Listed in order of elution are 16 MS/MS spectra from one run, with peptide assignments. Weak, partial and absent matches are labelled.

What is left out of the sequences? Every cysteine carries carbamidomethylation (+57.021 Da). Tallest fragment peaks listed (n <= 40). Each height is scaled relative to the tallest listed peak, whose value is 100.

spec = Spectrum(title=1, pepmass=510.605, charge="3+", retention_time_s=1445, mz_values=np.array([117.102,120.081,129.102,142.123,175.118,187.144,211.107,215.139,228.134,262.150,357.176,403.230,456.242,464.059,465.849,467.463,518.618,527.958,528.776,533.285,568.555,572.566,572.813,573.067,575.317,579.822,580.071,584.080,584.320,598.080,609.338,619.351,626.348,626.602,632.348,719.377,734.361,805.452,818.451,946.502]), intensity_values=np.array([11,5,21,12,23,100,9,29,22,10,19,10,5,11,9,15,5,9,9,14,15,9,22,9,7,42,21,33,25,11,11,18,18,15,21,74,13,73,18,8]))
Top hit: VQEVQQVSTNK[+114.0429]R (99%)
Bonds covered: 8 of 11; From protein: Fatty acid synthase (Fasn, P19096); Residues: 479-490; Organism: Mus musculus; Observed mass: 1528.793 Da
Fragment ions: 719.377 = y5, 175.118 = y1, 228.134 = b2, 632.348 = y4, 357.176 = b3, 818.451 = y6, 211.107 = b2-17, 528.776 = y8-18^2, 946.502 = y7, 456.242 = b4

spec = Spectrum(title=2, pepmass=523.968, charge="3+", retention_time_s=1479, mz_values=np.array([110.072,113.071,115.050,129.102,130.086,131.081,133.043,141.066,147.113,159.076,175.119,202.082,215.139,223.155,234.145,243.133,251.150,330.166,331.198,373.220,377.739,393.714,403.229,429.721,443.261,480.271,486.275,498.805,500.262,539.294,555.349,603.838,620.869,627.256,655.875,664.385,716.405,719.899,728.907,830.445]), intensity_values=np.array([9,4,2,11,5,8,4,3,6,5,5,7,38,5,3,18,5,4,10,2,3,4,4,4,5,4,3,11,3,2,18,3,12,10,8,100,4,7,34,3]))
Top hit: LESMIK[+114.0429]KPRPTR (90%); LESMIKK[+114.0429]PRPTR (5%)
Bonds covered: 8 of 11; From protein: Pyruvate kinase PKM (Pkm, P52480); Residues: 331-342; Organism: Mus musculus; Observed mass: 1568.882 Da
Fragment ions (first sequence): 664.385 = y10^2, 215.139 = a2, 728.907 = y11^2, 555.349 = y8^2, 243.133 = b2, 620.869 = y9^2, 498.805 = y7^2, 655.875 = y10-17^2, 719.899 = y11-18^2, 175.119 = y1, 443.261 = y10^3, 330.166 = b3, 377.739 = y6^2, 486.275 = y11^3, 373.220 = y3

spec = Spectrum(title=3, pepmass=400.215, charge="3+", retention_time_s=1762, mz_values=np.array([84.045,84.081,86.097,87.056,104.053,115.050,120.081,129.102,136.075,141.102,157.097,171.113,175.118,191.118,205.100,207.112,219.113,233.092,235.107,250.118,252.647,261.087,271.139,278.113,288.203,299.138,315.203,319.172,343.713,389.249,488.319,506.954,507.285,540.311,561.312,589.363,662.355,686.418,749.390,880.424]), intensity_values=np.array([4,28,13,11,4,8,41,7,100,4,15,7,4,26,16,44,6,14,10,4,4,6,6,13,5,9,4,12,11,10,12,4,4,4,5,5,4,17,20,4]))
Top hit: AYYNPTVK[+114.0429]K as its M+1 isotope (80%)
Observed mass: 1197.623 Da (M+1 peak)
Fragment ions: 136.075 = immonium Y, 207.112 = a2, 84.081 = immonium K-17, 686.418 = y5, 488.319 = y3, 87.056 = immonium N, 343.713 = y5^2, 389.249 = y2, 235.107 = b2, 129.102 = y1-18, 589.363 = y4, 540.311 = int. PTVK[+114.0429]

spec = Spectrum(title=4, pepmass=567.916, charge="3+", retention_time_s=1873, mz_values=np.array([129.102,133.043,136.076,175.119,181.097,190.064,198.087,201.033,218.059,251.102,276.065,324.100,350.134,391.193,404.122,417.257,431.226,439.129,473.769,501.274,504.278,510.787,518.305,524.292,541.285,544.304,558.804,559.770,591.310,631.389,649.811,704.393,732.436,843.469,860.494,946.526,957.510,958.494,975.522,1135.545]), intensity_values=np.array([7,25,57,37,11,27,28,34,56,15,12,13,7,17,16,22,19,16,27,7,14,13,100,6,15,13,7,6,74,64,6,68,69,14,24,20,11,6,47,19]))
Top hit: GCADYCN[+0.9840]QTITK[+114.0429]R (90%)
Bonds covered: 10 of 12; From protein: Stabilin-1 (Stab1, Q8R4Y4); Residues: 707-719; Organism: Mus musculus; Observed mass: 1700.726 Da
Fragment ions: 518.305 = y3, 732.436 = y5, 631.389 = y4, 136.076 = immonium Y, 218.059 = b2, 975.522 = y7, 175.119 = y1, 190.064 = a2, 133.043 = immonium C(cam), 860.494 = y6, 417.257 = y2, 1135.545 = y8, 439.129 = int. DYC, 404.122 = b4, 843.469 = y6-17, 324.100 = int. YC, 276.065 = int. CN[+0.9840], 957.510 = y7-18, 350.134 = int. ADY, 501.274 = y3-17, 559.770 = y8-17^2, 649.811 = y9^2, 958.494 = y7-17

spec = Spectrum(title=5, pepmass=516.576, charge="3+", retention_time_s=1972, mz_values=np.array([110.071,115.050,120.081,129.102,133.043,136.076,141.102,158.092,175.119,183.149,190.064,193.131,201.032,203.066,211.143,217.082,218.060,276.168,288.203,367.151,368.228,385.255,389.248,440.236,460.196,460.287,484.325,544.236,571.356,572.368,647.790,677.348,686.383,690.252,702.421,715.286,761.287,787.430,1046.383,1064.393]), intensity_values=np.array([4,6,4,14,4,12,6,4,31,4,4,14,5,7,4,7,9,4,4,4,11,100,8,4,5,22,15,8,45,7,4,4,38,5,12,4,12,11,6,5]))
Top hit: GCK[+114.0429]DN[+0.9840]ATDSVPLR (90%)
Bonds covered: 10 of 12; From protein: Prolow-density lipoprotein receptor-related protein 1 (Lrp1, Q91ZX7); Residues: 2124-2136; Organism: Mus musculus; Observed mass: 1546.706 Da
Fragment ions: 385.255 = y3, 571.356 = y5, 686.383 = y6, 175.119 = y1, 484.325 = y4, 193.131 = y3^2, 761.287 = b6, 368.228 = y3-17, 787.430 = y7, 218.060 = b2, 544.236 = int. K[+114.0429]DN[+0.9840]A, 203.066 = int. DS, 217.082 = int. TD, 1046.383 = b9-18, 690.252 = b5, 460.196 = b3, 1064.393 = b9, 288.203 = y2, 133.043 = immonium C(cam), 183.149 = int. PL-28, 190.064 = a2, 158.092 = y1-17, 211.143 = int. PL

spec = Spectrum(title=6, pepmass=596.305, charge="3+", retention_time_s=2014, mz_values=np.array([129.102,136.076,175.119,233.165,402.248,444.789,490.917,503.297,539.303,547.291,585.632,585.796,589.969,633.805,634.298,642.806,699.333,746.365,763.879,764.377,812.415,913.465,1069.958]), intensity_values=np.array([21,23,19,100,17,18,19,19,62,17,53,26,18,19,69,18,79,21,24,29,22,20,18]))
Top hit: FLK[+114.0429]QQDTLCHQVR (99%)
Bonds covered: 8 of 12; From protein: Polyamine-modulated factor 1 (Pmf1, Q9CPV5); Residues: 138-150; Organism: Mus musculus; Observed mass: 1785.893 Da
Fragment ions: 233.165 = a2, 699.333 = y5, 634.298 = y10-17^2, 539.303 = y4, 764.377 = y11^2 M+1, 763.879 = y11^2, 812.415 = y6, 913.465 = y7, 175.119 = y1, 503.297 = b3, 633.805 = y10-18^2, 642.806 = y10^2, 402.248 = y3

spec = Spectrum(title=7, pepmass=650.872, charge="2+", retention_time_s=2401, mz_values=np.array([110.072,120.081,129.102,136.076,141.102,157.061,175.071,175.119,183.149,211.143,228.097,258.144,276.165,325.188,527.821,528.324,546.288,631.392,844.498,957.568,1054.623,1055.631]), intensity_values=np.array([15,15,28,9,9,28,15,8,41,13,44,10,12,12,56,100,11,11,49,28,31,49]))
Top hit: SSAPLNVK[+114.0429]LTR as its M+1 isotope (99%)
Bonds covered: 7 of 10; From protein: C-C motif chemokine 2 (Ccl2, P10148); Residues: 111-121; Organism: Mus musculus; Observed mass: 1299.729 Da (M+1 peak)
Fragment ions: 528.324 = y8^2 M+1, 527.821 = y8^2, 844.498 = y6, 1055.631 = y8 M+1, 228.097 = b3-18, 183.149 = int. PL-28, 1054.623 = y8, 157.061 = b2-18, 957.568 = y7, 175.071 = b2, 211.143 = int. PL, 276.165 = y2, 325.188 = int. PLN, 631.392 = y4, 175.119 = y1

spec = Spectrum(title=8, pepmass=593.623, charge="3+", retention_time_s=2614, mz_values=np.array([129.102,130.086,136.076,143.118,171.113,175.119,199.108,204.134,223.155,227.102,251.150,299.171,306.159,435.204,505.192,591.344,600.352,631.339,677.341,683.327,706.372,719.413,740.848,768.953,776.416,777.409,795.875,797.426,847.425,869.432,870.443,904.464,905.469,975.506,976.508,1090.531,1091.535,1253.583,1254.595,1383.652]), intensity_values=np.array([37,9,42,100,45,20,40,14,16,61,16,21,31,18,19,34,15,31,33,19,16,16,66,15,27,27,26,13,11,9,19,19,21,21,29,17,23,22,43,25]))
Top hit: GLQPEYDAQVK[+114.0429]EMR as its M+1 isotope (99%)
Bonds covered: 11 of 13; From protein: Rho GTPase activating protein 4 (Arhgap4, B1AUY3); Residues: 12-25; Organism: Mus musculus; Observed mass: 1777.847 Da (M+1 peak)
Fragment ions: 143.118 = a2, 227.102 = int. PE, 171.113 = b2, 1254.595 = y9 M+1, 136.076 = immonium Y, 199.108 = int. PE-28, 677.341 = y4, 306.159 = y2, 976.508 = y7 M+1, 776.416 = y5, 795.875 = y12-17^2, 1091.535 = y8 M+1, 1253.583 = y9, 299.171 = b3, 905.469 = y6 M+1, 975.506 = y7, 175.119 = y1, 505.192 = int. PEYD, 904.464 = y6, 435.204 = y3, 1090.531 = y8

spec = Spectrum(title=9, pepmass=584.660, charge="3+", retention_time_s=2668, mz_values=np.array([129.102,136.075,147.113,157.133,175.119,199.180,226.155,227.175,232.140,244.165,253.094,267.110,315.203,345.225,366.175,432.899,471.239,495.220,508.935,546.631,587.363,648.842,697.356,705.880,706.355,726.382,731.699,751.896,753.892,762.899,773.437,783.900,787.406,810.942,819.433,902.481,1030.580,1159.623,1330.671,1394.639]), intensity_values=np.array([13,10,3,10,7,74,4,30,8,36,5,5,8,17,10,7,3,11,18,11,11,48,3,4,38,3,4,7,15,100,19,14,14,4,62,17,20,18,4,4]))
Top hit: IILDHEKEWK[+114.0429]LGR as its M+1 isotope (99%)
Bonds covered: 12 of 12; From protein: Arginine--tRNA ligase, cytoplasmic (Rars1, Q9D0I9); Residues: 564-576; Organism: Mus musculus; Observed mass: 1750.958 Da (M+1 peak)
Fragment ions: 762.899 = y11^2, 199.180 = a2, 819.433 = y12^2, 648.842 = y9^2, 706.355 = y10^2, 227.175 = b2, 1030.580 = y7, 773.437 = y5, 508.935 = y11^3, 1159.623 = y8, 902.481 = y6, 345.225 = y3, 753.892 = y11-18^2, 587.363 = y4, 546.631 = y12^3, 495.220 = int. LDHE, 366.175 = int. LDH, 232.140 = y2, 751.896 = b11-17^2, 175.119 = y1, 267.110 = int. HE, 253.094 = int. DH, 697.356 = y10-18^2, 471.239 = y10^3

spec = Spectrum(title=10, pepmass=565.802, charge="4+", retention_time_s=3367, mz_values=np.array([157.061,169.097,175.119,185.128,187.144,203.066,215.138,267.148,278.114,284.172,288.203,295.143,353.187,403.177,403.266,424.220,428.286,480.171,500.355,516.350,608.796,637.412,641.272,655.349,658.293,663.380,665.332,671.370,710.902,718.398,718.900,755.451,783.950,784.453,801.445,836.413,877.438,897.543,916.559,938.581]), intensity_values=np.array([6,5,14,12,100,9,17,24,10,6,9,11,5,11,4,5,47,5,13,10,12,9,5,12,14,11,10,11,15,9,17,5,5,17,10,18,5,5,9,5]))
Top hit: CK[+114.0429]PSAPQTLHQILQDPALK as its M+1 isotope (85%)
Bonds covered: 6 of 18; From protein: Protein THEMIS2 (Themis2, Q91YX0); Residues: 169-187; Organism: Mus musculus; Observed mass: 2259.179 Da (M+1 peak)
Fragment ions: 428.286 = y4, 784.453 = y7, 658.293 = b5, 608.796 = b10-18^2, 671.370 = y6, 403.177 = b2, 801.445 = y14^2, 641.272 = b5-17, 897.543 = y8

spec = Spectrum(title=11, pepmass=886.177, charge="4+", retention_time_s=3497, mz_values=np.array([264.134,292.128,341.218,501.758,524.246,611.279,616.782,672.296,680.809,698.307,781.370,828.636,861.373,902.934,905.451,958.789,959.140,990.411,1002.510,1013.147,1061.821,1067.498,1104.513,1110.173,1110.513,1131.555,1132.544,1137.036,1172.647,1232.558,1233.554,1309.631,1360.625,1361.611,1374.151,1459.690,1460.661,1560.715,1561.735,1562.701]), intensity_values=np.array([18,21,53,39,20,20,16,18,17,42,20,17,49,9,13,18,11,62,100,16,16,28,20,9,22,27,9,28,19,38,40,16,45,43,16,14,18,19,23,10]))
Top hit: VLQYYQESEKPEELGSVTVQK[+114.0429]EYSSSFDR as its M+2 isotope (90%)
Bonds covered: 10 of 28; From protein: Mitochondrial carrier homolog 2 (Mtch2, Q791V5); Residues: 91-119; Organism: Mus musculus; Observed mass: 3540.679 Da (M+2 peak)
Fragment ions: 990.411 = y8, 341.218 = b3, 861.373 = y7, 1360.625 = y10, 698.307 = y6, 1233.554 = y9 M+1, 1232.558 = y9, 611.279 = y5, 524.246 = y4, 1560.715 = y12, 672.296 = y10-17^2, 680.809 = y10^2, 616.782 = y9^2, 1459.690 = y11

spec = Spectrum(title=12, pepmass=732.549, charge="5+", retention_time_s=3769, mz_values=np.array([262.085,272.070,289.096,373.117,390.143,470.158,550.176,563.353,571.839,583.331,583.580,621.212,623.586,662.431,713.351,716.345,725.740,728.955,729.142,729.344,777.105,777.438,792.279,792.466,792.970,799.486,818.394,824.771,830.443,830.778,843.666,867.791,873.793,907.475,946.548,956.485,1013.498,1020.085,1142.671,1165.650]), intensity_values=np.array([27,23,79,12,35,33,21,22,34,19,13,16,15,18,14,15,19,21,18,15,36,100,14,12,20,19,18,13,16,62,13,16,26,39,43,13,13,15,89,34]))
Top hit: CQTCAGNM[+15.9949]TECPGHFGHIELAKPVFHVGFLVK as its M+1 isotope (75%); CQTCAGNMTECP[+15.9949]GHFGHIELAKPVFHVGFLVK as its M+1 isotope (10%)
From protein: DNA-directed RNA polymerase II subunit RPB1 (Polr2a, P08775); Residues: 71-102; Organism: Mus musculus; Observed mass: 3657.709 Da (M+1 peak)
Fragment ions (first sequence): 777.438 = y21^3 M+1, 1142.671 = y10, 289.096 = b2, 830.778 = y22^3 M+1, 946.548 = y8, 777.105 = y21^3, 390.143 = b3, 571.839 = y10^2, 262.085 = int. TC, 272.070 = b2-17, 563.353 = y5, 550.176 = b4, 728.955 = precursor-17^5, 792.970 = y14^2 M+1, 725.740 = y19^3, 799.486 = y7, 662.431 = y6, 830.443 = y22^3, 621.212 = b5, 792.279 = b7, 792.466 = y14^2, 373.117 = b3-17

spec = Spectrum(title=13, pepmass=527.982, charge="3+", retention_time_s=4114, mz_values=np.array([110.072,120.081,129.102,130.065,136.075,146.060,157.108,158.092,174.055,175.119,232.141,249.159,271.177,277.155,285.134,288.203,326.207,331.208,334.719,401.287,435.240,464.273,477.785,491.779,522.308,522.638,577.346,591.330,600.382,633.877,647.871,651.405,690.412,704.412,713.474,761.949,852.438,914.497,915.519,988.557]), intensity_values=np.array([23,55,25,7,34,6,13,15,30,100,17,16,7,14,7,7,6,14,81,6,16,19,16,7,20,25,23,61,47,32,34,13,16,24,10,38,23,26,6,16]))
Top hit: RRPALGW[+31.9898]LAQLLR (90%)
Bonds covered: 8 of 12; Observed mass: 1580.924 Da
Fragment ions: 175.119 = y1, 591.330 = b10^2, 600.382 = y5, 647.871 = b11^2, 522.638 = precursor-17^3 M+1, 704.412 = b12^2, 522.308 = precursor-17^3, 464.273 = b4-17, 988.557 = y8, 435.240 = b7^2, 158.092 = y1-17, 157.108 = b2^2, 651.405 = b6, 271.177 = y2-17, 288.203 = y2, 491.779 = b8^2, 326.207 = b6^2, 401.287 = y3

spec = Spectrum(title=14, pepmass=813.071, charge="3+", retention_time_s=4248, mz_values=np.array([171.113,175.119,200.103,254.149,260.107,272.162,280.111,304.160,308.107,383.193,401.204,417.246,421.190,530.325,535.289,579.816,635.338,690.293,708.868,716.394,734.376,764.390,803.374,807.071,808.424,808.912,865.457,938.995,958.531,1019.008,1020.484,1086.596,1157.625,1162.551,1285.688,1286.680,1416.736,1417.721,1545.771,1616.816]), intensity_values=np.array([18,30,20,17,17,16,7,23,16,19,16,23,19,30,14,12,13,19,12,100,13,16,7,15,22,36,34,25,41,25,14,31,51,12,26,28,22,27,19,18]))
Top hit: LGTECFLAQMQAQK[+114.0429]GELLER as its M+1 isotope (60%); LGTECFLAQMQ[+0.9840]AQK[+114.0429]GELLER (30%); LGTECFLAQ[+0.9840]MQAQK[+114.0429]GELLER (10%)
From protein: Centromere/kinetochore protein zw10 homolog (Zw10, O54692); Residues: 584-603; Organism: Mus musculus; Observed mass: 2436.191 Da (M+1 peak)
Fragment ions (first sequence): 716.394 = y6, 1157.625 = y9, 958.531 = y7, 1086.596 = y8, 175.119 = y1, 530.325 = y4, 1285.688 = y10, 304.160 = y2, 417.246 = y3, 808.424 = y13^2, 1416.736 = y11, 200.103 = int. AQ, 383.193 = b4-18, 421.190 = int. CFL, 690.293 = b6-18, 171.113 = b2, 254.149 = b3-18, 260.107 = int. QM, 764.390 = y12-17^2, 308.107 = int. CF, 272.162 = b3, 401.204 = b4, 807.071 = precursor-17^3, 1020.484 = b9, 535.289 = y8-17^2, 708.868 = y11^2, 280.111 = int. CF-28, 803.374 = b7-18

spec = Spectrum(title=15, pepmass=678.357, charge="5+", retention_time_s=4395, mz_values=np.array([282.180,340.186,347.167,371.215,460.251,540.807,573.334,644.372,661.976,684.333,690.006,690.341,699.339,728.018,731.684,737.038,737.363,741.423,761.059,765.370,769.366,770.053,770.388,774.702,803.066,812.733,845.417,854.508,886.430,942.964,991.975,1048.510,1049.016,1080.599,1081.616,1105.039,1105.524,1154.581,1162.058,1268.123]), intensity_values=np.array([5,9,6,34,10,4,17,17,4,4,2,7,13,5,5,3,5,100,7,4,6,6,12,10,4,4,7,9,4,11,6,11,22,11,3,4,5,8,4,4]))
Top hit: VLLSLEHGVW[+31.9898]APNLHFHNPNPEIPALLDGR (30%)
Observed mass: 3386.749 Da
Fragment ions: 741.423 = y7, 371.215 = y7^2, 644.372 = y6, 573.334 = y5, 770.388 = b20^3 M+1, 1080.599 = y10, 460.251 = y4, 854.508 = y8, 340.186 = int. PEI, 1154.581 = b20^2, 845.417 = b22^3, 770.053 = b20^3, 347.167 = y3, 282.180 = int. IPA, 540.807 = y10^2

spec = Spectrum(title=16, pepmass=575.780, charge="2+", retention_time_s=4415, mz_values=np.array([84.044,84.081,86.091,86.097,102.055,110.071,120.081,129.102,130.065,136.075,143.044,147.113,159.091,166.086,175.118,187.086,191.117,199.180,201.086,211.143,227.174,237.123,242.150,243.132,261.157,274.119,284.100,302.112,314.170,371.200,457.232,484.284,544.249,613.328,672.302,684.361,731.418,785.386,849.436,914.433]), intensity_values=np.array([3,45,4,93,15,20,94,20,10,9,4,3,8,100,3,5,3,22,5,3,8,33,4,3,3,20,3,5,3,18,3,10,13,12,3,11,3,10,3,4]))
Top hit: DWK[+114.0429]GALEAF (99%)
Bonds covered: 6 of 8; From protein: Neutrophil cytosol factor 2 (Ncf2, O70145); Residues: 21-29; Organism: Mus musculus; Observed mass: 1149.545 Da
Fragment ions: 166.086 = y1, 120.081 = immonium F, 86.097 = immonium L/I, 237.123 = y2, 274.119 = a2, 371.200 = int. K[+114.0429]GA, 102.055 = immonium E, 544.249 = b3, 785.386 = b6, 484.284 = int. K[+114.0429]GAL, 159.091 = immonium W, 302.112 = b2, 201.086 = int. EA, 914.433 = b7, 242.150 = int. GAL, 314.170 = int. ALE, 84.044 = immonium E-18, 672.302 = b5, 243.132 = int. LE, 284.100 = b2-18, 849.436 = y7

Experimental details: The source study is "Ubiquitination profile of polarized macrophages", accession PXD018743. In terms of species, the sample is from Mus musculus. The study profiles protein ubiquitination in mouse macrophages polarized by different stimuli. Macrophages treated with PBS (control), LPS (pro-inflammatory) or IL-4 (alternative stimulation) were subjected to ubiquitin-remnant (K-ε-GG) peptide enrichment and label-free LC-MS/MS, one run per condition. Recorded for this sample: material: macrophages; treatment: interleukin-4; extract: K-ε-GG ubiquitin remnant peptide enrichment. The peptides come from proteins digested with trypsin. MS2 spectra: HCD, acquired on Q Exactive.